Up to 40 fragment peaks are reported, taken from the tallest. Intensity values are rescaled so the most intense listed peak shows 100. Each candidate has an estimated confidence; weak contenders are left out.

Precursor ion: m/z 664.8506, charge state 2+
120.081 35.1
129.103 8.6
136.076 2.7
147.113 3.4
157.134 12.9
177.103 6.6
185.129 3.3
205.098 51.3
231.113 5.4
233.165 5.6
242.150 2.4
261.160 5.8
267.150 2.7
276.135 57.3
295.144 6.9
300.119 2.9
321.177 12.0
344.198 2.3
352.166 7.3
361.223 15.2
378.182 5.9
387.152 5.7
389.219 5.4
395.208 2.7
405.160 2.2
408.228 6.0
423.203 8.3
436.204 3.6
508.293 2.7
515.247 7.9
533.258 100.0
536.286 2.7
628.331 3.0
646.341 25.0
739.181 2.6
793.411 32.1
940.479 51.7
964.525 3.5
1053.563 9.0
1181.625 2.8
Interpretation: FGAIFFLPDSSK [very strong, 99%]
Matched intensity: 92% | From protein: Mannosyl-oligosaccharide 1,2-alpha-mannosidase IA (MAN1A1, P33908) | Location: 56-67 | Residues the ladder does not order: none
Peaks accounted for:
immonium F: 120.081
y1-H2O: 129.103
y1: 147.113
internal AI-CO: 157.134
a2: 177.103
internal AI: 185.129
b2: 205.098
internal IF-CO: 233.165
internal GAI: 242.150
internal IF: 261.160
internal FF-CO: 267.150
b3: 276.135
internal FF: 295.144
internal PDS: 300.119
y3: 321.177
a4: 361.223
internal PDSS: 387.152
b4: 389.219
internal IFF: 408.228
y4: 436.204
a5: 508.293
y5-H2O: 515.247
y5: 533.258
b5: 536.286
y6-H2O: 628.331
y6: 646.341
y7: 793.411
y8: 940.479
y9: 1053.563
y11: 1181.625

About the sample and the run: Sample: Homo sapiens. The sample: material: saliva; clinical group: healthy. Fragmentation type: HCD.